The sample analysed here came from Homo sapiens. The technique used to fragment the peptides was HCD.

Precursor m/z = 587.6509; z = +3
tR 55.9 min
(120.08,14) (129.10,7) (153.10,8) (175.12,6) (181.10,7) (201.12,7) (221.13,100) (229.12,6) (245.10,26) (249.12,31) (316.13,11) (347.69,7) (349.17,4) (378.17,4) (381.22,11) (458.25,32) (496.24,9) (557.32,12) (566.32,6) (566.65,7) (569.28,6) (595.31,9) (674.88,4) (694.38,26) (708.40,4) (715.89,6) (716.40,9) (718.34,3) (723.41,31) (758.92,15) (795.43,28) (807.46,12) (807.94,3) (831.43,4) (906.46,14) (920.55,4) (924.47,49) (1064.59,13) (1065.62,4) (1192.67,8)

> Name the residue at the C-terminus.
R, that is, arginine.

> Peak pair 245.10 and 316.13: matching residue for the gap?
Delta = 71.03; match: alanine (A) (residue mass 71.04).

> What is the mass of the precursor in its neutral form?
It is 1759.931 Da, since (m/z − 1.00728) × 3 gives that value.

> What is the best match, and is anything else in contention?
PM[Oxidation]APGVQGSLLHVPWR, probability 99%

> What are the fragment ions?
y1 175.12, y3 458.25, y4 557.32, y5 694.38, y5²⁺ 347.69, y6 807.46, y7 920.55, y9 1064.59, y10 1192.67, y12²⁺ 674.88, y13²⁺ 723.41, y14²⁺ 758.92, b2 245.10, b3 316.13, b6 569.28, b2-CH4SO 181.10, parent-CH4SO³⁺ 566.32, parent-CH4SO³⁺ M+1 566.65

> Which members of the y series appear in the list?
y1, y3, y4, y5, y6, y7, y9, y10, y12, y13 and y14.

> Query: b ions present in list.
b2, b3 and b6.